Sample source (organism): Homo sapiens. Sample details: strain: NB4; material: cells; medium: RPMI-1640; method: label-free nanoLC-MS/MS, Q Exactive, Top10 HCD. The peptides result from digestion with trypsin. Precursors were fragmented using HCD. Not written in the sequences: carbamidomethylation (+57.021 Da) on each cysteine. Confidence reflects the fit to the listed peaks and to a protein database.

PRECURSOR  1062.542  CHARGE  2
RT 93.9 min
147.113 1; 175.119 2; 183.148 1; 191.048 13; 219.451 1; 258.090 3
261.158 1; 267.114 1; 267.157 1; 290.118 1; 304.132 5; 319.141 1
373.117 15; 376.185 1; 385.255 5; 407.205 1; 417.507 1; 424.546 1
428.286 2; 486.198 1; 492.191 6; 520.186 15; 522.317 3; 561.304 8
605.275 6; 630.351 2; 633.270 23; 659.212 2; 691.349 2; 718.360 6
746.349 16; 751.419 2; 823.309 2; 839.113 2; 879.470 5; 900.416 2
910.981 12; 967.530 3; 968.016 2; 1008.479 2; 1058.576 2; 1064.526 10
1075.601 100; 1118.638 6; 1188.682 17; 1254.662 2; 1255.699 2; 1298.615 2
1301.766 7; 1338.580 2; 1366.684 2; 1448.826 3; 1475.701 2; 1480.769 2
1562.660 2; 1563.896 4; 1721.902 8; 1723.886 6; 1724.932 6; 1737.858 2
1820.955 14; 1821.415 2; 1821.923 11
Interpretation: [Carbamyl]-M[Oxidation]IPCDFLIPVQTQHPIR [99%]
Modified residues: carbamylation on the N-terminus and oxidation on M1
Elemental formula: C94H150N26O26S2
Matched intensity: 70%
Backbone bonds with an ion: 12 of 16
Protein: Glucose-6-phosphate isomerase (GPI, P06744)
Protein positions: 401-417
Protein's organism: Homo sapiens
Observed mass: 2123.069 Da
Stretches of unproven order: C4-D5, P9-V10, T12-Q13, P15-I16
Ions assigned: 1075.60 (y9) | 633.27 (int. PCDFL) | 1188.68 (y10) | 746.35 (int. PCDFLI) | 373.12 (int. PCD) | 520.19 (int. PCDF) | 1820.96 (y15) | 191.05 (b1) | 910.98 (y15^2) | 1301.77 (y11) | 1723.89 (y14) | 879.47 (y7) | 385.26 (y3) | 304.13 (b2) | 258.09 (int. PC) | 1448.83 (y12) | 522.32 (y4) | 1058.58 (y9-17) | 823.31 (b6) | 175.12 (y1) | 751.42 (y6) | 691.35 (int. PVQTQH) | 486.20 (int. IPCD) | 261.16 (int. FL) | 376.19 (int. DFL)